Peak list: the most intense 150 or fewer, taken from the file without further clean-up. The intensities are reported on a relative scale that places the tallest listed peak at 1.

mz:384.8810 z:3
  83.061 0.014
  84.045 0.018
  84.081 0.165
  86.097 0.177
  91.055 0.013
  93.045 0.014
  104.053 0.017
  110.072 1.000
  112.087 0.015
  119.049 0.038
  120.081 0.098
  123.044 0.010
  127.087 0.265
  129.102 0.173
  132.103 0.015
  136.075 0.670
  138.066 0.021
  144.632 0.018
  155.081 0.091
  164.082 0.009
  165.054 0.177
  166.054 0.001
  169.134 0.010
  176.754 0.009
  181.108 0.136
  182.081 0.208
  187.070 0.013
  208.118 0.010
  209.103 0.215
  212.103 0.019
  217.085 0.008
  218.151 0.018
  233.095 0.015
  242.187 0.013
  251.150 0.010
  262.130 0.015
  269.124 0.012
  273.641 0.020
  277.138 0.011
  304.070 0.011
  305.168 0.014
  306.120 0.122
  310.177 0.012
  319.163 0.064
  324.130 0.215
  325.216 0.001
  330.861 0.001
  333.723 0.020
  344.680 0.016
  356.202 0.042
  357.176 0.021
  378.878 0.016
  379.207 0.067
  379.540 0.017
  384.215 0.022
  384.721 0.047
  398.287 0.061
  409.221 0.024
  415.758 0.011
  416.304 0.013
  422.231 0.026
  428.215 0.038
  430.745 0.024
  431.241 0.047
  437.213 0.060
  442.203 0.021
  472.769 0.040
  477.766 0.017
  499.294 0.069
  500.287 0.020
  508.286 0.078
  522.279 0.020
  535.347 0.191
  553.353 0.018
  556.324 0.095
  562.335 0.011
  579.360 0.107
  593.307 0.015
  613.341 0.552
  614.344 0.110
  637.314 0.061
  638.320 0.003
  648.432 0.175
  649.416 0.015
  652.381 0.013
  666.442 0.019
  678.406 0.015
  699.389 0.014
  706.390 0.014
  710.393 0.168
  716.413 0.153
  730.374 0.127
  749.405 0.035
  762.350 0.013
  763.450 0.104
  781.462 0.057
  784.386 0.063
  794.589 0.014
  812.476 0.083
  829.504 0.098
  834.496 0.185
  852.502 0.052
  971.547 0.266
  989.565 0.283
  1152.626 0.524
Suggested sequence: HADLHRLKY - 0.99
Modifications: none
Formula: C52H81N17O13
Calculated monoisotopic mass: 1151.6200 Da
Bonds covered: 8 of 8
Species: Homo sapiens
Precursor neutral mass: 1151.621 Da
Order not fixed by the main ion series: none
Labelled peaks: 110.072: immonium H, 136.075: immonium Y, 1152.626: precursor, 971.547: b8, 324.130: b3, 209.103: b2, 182.081: y1, 535.347: int. HRLK, 86.097: immonium L/I, 84.081: immonium K-NH3, 716.413: y5, 181.108: a2, 730.374: b6, 306.120: b3-H2O, 579.360: y4, 829.504: y6, 812.476: y6-NH3, 508.286: y8++, 379.207: precursor-NH3+++, 398.287: int. RLK, 437.213: b4, 472.769: y7++, 422.231: b7++, 409.221: a4, 357.176: b6-NH3++, 522.279: int. DLHR, 379.540: precursor-NH3+++ isotope, 477.766: b8-NH3++, 378.878: precursor-H2O+++, 112.087: immonium R-NH3, 699.389: y5-NH3, 242.187: int. LK, 187.070: int. AD, 310.177: y2, 562.335: y4-NH3, 251.150: int. LH

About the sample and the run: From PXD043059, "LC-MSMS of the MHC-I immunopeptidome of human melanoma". The sample was obtained from Homo sapiens. The sample: extract: MHC class I immunoprecipitated peptides. A protease was not used on the sample before the peptides were measured. Analysis was carried out on orbitrap.